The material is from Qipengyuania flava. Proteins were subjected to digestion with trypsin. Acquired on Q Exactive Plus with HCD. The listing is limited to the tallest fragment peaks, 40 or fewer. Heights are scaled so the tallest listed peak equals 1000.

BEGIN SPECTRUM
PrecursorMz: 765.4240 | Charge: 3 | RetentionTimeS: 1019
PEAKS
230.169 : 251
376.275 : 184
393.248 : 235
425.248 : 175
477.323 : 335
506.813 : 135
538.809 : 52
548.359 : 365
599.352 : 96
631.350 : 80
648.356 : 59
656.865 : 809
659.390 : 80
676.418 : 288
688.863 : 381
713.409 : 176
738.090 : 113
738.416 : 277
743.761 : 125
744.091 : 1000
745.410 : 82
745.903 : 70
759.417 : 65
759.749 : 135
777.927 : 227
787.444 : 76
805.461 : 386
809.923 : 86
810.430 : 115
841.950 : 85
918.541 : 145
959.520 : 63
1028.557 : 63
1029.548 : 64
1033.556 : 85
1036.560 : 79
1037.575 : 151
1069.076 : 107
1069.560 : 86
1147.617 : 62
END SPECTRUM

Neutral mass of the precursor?
Neutral mass: 2293.250 Da; formula: (m/z − 1.00728) × 3.

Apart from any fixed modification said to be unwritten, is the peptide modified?
Yes; a TMT 6/10/11-plex tag on the N-terminus, oxidation on M1, a TMT 6/10/11-plex tag on K2 and a TMT 6/10/11-plex tag on K14.

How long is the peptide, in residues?
14 residues.

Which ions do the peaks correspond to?
cleaved tag 230.17, y1 376.28, b3 2+ 425.25, y2 477.32, b5 2+ 538.81, y3 548.36, b7 2+ 631.35, y4-NH3 659.39, y4 676.42, b8 2+ 688.86, p-CH4SO 3+ 744.09, b9 2+ 745.41, p-H2O 3+ 759.42, p-NH3 3+ 759.75, y5-H2O 787.44, y5 805.46, b10 2+ 809.92, b10 2+ iso1 810.43, y6 918.54, y8 1147.62

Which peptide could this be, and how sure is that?
[+229.1629]-M[+15.9949]K[+229.1629]DLNANDIEQATK[+229.1629] (confidence 99%)

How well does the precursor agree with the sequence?
The mass error is -2.4 ppm, as the calculated m/z is 765.4258.

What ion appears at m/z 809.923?
The ion at m/z 809.923 is b10 2+, corresponding to the first 10 residues (MKDLNANDIE), charge 2+.